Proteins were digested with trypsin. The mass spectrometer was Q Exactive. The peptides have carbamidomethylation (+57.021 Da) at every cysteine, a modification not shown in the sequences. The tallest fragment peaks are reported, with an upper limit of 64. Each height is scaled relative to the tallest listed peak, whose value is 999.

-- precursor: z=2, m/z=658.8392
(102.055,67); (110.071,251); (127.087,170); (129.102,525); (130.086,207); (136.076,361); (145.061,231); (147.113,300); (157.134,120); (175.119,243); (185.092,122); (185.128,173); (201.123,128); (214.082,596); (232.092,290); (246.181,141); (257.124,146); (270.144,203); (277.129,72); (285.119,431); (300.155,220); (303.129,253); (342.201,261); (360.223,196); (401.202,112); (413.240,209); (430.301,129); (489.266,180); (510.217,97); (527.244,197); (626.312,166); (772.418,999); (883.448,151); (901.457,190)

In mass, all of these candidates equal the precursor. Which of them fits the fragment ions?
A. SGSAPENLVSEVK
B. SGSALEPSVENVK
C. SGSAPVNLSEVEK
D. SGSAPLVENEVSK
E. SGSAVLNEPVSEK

B, peptide SGSALEPSVENVK.

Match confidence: very strong
Ion assignments: 772.418 -> y7, 214.082 -> b3-H2O, 129.102 -> y1-H2O, 285.119 -> b4-H2O, 147.113 -> y1, 232.092 -> b3, 303.129 -> b4, 145.061 -> b2, 130.086 -> y1-NH3, 527.244 -> b6-H2O, 360.223 -> y3, 901.457 -> y8, 489.266 -> y4, 185.128 -> int(AL), 626.312 -> int(PSVENV), 883.448 -> y8-H2O, 246.181 -> y2, 185.092 -> int(PS), 157.134 -> int(AL-CO), 401.202 -> int(SALE), 102.055 -> imm(E)